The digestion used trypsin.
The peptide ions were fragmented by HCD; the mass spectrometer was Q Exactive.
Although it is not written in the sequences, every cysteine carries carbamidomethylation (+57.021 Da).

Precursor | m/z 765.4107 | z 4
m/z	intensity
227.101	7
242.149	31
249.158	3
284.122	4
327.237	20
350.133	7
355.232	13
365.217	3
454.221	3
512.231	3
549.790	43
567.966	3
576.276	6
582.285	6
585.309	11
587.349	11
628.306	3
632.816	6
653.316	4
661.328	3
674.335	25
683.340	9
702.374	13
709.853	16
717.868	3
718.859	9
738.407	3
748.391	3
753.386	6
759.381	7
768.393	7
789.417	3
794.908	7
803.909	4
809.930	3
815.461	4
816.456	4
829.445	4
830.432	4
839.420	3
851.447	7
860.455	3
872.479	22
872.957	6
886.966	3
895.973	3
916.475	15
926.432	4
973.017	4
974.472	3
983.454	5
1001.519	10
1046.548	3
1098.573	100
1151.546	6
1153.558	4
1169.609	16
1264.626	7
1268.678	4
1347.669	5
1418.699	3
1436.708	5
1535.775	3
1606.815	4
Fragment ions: 227.101 [internal PE], 242.149 [b3], 284.122 [internal PEG], 327.237 [a4], 355.232 [b4], 512.231 [internal PEGID], 549.790 [y10²⁺], 585.309 [y11²⁺], 587.349 [y5], 702.374 [y6], 717.868 [b15²⁺], 753.386 [b16²⁺], 809.930 [b17²⁺], 815.461 [y7], 851.447 [b18-H2O²⁺], 860.455 [b18²⁺], 872.479 [y8], 886.966 [b19-H2O²⁺], 895.973 [b19²⁺], 1001.519 [y9], 1098.573 [y10], 1169.609 [y11], 1268.678 [y12]
Top hit: AIGLPLYAAEGHGSPAITAVAPEGIDAE(+14.02)ALR(+14.02), 25%; alternatively AIGLPLYAAEGHGSPAITAVAPEGID(+14.02)AE(+14.02)ALR, 10%
Same sequence; the site is what is uncertain.